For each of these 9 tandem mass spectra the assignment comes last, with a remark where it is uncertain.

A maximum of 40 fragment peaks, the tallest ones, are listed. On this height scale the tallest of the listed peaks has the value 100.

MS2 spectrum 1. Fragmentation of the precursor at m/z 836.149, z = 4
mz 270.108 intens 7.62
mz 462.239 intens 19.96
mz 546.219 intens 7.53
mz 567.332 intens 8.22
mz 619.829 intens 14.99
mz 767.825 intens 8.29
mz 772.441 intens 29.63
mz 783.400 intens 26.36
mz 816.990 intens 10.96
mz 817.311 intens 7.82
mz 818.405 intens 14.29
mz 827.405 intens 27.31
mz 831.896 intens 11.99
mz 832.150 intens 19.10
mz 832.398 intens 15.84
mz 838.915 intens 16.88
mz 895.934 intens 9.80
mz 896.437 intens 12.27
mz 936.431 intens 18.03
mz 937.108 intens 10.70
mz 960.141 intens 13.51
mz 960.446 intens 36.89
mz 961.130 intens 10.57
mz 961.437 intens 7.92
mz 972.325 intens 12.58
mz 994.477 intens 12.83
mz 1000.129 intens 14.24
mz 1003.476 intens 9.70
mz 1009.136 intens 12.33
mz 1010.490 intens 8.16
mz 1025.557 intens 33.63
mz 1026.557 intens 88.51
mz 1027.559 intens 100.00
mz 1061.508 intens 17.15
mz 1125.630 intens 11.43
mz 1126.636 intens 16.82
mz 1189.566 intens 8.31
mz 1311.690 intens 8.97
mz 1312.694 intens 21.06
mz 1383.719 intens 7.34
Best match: VVRPDSELGERPPEDNQSFQYD(-h2o)HEAFLGK (confidence 25%); or VVRPDSELGERPPEDNQSFQYDHE(-h2o)AFLGK (confidence 10%)
Peak identities, taking the likeliest candidate:
783.40  b7
832.15  p-NH3++++ 13C
936.43  b24+++
1061.51  y9
838.92  b15++
832.40  p-NH3++++ 13C2
619.83  b11++
994.48  b18-H2O++
1009.14  b26+++
896.44  b16++ 13C
831.90  p-NH3++++
895.93  b16++
1003.48  b18++
1189.57  y10
567.33  b5

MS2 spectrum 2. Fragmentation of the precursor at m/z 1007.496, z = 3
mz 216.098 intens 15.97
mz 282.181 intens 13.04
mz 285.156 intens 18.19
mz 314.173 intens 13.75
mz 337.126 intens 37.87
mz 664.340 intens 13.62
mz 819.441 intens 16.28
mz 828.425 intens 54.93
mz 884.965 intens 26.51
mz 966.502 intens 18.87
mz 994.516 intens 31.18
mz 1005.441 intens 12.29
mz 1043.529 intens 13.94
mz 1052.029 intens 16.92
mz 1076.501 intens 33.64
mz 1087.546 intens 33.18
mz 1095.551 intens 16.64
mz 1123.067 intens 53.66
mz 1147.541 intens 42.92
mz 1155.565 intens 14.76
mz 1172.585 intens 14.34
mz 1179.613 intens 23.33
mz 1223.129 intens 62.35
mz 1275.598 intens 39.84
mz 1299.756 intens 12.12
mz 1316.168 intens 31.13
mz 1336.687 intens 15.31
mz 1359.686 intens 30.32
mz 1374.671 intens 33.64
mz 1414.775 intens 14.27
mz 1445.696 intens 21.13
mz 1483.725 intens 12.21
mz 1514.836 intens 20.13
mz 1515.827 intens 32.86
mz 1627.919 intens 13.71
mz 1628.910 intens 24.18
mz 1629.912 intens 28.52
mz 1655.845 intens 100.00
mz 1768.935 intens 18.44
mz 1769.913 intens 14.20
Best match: SSQSWSLAADAGLLQFLQEFSQQTISR + a sodium ion in place of a proton (+21.982 Da) (site open) (confidence 40%)
Peak identities:
1223.13  y22++
1123.07  y20++
1087.55  y19++
1316.17  y23++
1359.69  y24++
1179.61  y21++
966.50  y8
1052.03  y18++
1095.55  y9
819.44  y7
1336.69  y11
1043.53  y18-NH3++

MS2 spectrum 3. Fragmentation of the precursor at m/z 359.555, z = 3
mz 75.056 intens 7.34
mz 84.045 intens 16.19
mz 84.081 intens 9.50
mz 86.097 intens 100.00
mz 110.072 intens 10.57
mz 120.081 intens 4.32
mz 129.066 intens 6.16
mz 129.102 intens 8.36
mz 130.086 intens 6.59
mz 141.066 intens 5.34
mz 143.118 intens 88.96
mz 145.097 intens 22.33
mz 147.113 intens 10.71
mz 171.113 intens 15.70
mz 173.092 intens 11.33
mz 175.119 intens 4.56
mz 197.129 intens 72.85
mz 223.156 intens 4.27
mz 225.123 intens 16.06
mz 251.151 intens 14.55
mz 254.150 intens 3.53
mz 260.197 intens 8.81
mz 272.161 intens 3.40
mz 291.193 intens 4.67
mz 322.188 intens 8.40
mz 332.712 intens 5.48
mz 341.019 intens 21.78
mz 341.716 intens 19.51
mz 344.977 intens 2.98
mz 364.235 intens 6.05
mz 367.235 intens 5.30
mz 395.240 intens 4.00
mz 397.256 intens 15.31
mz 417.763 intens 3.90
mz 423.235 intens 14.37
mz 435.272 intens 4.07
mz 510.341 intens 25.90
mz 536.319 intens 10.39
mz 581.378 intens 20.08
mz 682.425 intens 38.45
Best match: (pyro)-ELGITALHIK (confidence 45%)
Peak identities:
86.10  imm L/I
143.12  internal-LG-CO
197.13  a2
682.43  y6
510.34  y4
145.10  internal-TA-CO
581.38  y5
341.72  y6++
84.05  a1
225.12  b2
171.11  internal-LG
397.26  y3
251.15  internal-LH
423.24  internal-TALH
173.09  internal-TA
147.11  y1
110.07  imm H
84.08  imm K-NH3
260.20  y2
322.19  internal-ALH
129.10  y1-H2O
130.09  y1-NH3
364.24  internal-LHI
332.71  y6-H2O++
291.19  y5++
223.16  internal-LH-CO
435.27  internal-ALHI
417.76  y8-H2O++
254.15  a3
272.16  internal-GIT

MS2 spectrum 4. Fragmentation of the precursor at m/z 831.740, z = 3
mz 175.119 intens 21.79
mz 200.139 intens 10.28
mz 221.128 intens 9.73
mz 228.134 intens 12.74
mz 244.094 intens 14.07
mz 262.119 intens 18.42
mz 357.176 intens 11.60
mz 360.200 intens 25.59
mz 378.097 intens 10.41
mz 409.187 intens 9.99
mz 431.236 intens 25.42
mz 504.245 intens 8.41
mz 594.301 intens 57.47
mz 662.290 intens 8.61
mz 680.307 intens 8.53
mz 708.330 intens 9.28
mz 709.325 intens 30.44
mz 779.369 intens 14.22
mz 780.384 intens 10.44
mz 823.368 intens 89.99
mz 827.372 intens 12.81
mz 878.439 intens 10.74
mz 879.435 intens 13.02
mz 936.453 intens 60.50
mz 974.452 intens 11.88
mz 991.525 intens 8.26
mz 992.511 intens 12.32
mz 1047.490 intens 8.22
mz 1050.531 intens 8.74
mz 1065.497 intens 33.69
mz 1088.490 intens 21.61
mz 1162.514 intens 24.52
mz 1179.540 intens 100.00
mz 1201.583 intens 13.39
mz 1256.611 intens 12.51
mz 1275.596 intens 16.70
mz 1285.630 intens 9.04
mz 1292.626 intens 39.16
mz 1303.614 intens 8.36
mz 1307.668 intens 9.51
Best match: FTSC(pam)VAFFNILNELNDYAGQR (confidence 70%)
Peak identities:
1179.54  y10
823.37  y7
936.45  y8
594.30  y5
1292.63  y11
1065.50  y9
709.33  y6
360.20  y3
431.24  y4
1162.51  y10-NH3
175.12  y1
1088.49  b9
262.12  internal-FN
1275.60  y11-NH3
244.09  internal-NE
1201.58  b10
827.37  b7
228.13  internal-NI
992.51  y17++
974.45  b8
357.18  internal-LNE
200.14  internal-NI-CO
409.19  internal-FFN
221.13  a2
662.29  b6-H2O
680.31  b6
1047.49  y9-H2O

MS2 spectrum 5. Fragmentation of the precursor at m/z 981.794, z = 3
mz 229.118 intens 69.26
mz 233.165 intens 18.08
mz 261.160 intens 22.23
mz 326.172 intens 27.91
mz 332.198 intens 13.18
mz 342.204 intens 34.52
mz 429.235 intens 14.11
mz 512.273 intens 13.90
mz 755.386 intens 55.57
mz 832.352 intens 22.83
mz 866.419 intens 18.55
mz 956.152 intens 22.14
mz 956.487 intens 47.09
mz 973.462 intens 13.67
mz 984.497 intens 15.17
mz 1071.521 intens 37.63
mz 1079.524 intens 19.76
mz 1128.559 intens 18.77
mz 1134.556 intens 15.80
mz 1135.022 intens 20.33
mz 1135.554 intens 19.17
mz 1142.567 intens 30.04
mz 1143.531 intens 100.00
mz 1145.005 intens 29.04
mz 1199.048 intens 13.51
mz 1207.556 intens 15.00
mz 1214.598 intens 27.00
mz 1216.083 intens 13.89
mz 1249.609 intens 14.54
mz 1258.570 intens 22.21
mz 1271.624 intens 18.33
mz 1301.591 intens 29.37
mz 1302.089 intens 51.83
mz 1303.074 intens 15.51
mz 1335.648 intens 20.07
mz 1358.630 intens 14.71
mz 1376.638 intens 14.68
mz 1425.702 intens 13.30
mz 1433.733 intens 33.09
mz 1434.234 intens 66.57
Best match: DLLSTQPSETLASSDSFASTQPTHSWK and a sodium ion in place of a proton (+21.982 Da), position not fixed by the fragments (confidence 40%)
Peak identities:
1143.53  y21++
229.12  b2
755.39  b7
1302.09  y24++ 13C
1071.52  y9
342.20  b3
1142.57  y10
1301.59  y24++
1135.02  y21-NH3++
866.42  y7-NH3
1271.62  y11-H2O
984.50  y8
1207.56  y22++
1358.63  y12-H2O
1376.64  y12
429.24  b4
512.27  b5-H2O
1199.05  y22-NH3++

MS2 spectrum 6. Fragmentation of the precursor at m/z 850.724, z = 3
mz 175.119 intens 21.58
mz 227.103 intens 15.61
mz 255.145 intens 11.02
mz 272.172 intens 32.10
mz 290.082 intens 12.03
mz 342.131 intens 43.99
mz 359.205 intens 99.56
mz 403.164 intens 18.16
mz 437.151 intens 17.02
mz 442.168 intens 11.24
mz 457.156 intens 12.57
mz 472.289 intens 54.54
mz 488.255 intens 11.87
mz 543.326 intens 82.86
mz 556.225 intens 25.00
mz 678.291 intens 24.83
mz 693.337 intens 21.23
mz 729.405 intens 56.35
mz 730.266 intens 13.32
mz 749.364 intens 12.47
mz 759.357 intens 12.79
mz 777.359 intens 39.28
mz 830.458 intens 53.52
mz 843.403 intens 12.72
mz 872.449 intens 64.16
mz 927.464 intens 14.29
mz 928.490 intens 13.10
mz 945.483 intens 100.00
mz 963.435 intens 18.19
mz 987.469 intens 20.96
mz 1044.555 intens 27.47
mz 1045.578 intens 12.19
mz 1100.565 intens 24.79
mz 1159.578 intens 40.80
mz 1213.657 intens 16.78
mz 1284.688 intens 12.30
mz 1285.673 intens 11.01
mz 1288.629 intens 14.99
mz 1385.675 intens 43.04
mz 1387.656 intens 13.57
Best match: no reliable match

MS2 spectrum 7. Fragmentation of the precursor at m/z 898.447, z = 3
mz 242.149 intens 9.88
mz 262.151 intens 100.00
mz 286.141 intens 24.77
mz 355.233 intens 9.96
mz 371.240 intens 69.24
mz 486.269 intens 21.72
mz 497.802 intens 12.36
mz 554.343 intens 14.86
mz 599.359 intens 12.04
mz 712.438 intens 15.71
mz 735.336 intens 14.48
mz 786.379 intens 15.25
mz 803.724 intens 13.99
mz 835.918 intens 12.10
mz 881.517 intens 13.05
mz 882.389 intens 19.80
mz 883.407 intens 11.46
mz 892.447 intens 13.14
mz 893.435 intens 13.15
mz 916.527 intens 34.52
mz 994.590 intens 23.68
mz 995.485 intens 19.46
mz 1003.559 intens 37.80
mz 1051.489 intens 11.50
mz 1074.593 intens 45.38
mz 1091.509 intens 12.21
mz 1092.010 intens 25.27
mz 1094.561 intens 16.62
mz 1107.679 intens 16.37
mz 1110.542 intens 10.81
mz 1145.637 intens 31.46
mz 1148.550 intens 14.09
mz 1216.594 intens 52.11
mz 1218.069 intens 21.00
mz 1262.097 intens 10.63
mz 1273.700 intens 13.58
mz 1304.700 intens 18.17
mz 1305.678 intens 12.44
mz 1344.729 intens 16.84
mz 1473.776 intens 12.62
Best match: no reliable match

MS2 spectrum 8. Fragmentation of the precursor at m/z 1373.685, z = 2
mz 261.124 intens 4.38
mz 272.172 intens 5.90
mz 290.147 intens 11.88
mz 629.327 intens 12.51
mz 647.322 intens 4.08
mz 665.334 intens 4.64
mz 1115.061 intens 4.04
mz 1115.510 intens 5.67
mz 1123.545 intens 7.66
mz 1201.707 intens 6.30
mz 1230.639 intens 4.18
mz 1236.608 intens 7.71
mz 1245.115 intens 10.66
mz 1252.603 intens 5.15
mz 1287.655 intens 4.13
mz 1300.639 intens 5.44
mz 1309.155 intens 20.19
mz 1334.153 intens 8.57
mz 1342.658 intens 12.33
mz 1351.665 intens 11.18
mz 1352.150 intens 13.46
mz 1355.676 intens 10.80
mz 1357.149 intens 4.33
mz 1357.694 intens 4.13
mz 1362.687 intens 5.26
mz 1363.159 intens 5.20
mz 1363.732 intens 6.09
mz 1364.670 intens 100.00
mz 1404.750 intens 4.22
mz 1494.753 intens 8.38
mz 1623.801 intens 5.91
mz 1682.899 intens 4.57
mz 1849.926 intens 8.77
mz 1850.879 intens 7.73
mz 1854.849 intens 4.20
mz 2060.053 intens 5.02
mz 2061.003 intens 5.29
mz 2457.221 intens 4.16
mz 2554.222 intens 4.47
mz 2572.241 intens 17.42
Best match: unassigned

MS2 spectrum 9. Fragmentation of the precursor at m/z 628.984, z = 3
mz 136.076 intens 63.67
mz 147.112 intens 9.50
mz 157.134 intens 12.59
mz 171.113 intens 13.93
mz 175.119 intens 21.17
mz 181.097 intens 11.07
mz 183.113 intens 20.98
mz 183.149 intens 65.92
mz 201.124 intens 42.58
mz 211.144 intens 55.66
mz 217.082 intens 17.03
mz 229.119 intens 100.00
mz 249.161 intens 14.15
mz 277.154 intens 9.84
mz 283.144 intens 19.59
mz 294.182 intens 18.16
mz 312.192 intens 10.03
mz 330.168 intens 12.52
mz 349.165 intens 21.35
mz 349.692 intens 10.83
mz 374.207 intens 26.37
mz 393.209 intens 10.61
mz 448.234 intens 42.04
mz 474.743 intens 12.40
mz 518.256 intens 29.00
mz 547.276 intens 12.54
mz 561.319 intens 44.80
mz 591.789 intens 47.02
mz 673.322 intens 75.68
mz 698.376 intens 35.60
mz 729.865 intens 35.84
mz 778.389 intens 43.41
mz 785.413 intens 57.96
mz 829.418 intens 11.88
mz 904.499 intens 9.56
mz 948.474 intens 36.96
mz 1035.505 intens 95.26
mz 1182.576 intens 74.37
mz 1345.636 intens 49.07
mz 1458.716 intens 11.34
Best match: LDTPLYFSYSHLVC(pam)R (confidence 90%)
Peak identities:
229.12  b2
1035.51  y8
673.32  y10++
1182.58  y9
183.15  internal-PL-CO
136.08  imm Y
785.41  y6
211.14  internal-PL
1345.64  y10
591.79  y9++
561.32  y4
778.39  y12++
201.12  a2
448.23  y3
948.47  y7
729.87  y11++
698.38  y5
518.26  y8++
374.21  internal-PLY
349.17  y2
175.12  y1
294.18  internal-TPL-H2O
217.08  internal-DT
249.16  internal-LY-CO
330.17  b3
474.74  y7++
1458.72  y11
349.69  y5++
393.21  y6++
312.19  internal-TPL
277.15  internal-LY

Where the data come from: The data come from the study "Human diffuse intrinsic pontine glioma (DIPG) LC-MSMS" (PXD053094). The specimen is from Homo sapiens. The enzyme used for digestion was trypsin. Spectra were acquired by HCD fragmentation; the instrument was Q Exactive HF.